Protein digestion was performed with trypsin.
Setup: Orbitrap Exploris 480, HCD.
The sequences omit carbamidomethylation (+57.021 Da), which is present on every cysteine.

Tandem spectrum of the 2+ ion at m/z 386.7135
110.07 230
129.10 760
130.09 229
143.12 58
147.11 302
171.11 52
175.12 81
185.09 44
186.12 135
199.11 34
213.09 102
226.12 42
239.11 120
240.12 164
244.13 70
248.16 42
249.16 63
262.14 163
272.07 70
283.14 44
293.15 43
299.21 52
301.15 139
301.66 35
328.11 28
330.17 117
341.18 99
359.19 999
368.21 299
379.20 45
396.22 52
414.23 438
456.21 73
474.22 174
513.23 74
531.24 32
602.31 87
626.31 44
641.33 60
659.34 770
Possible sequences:
  LGKDPDK (0.99)
Modifications: none | Formula: C33H57N9O12 | Mass error: -0.3 ppm
Ion assignments: y1-H2O 129.10, y1-NH3 130.09, a2 143.12, y1 147.11, b2 171.11, int(DP-CO) 185.09, int(GK) 186.12, b4-NH3++ 199.11, int(DP) 213.09, y2-H2O 244.13, y2 262.14, y5-NH3++ 293.15, b3 299.21, int(GKD) 301.15, y5++ 301.66, int(DPD) 328.11, y6++ 330.17, y3-H2O 341.18, y3 359.19, b4-H2O 396.22, b4 414.23, y4-H2O 456.21, y4 474.22, y5 602.31, b6 626.31, y6-H2O 641.33, y6 659.34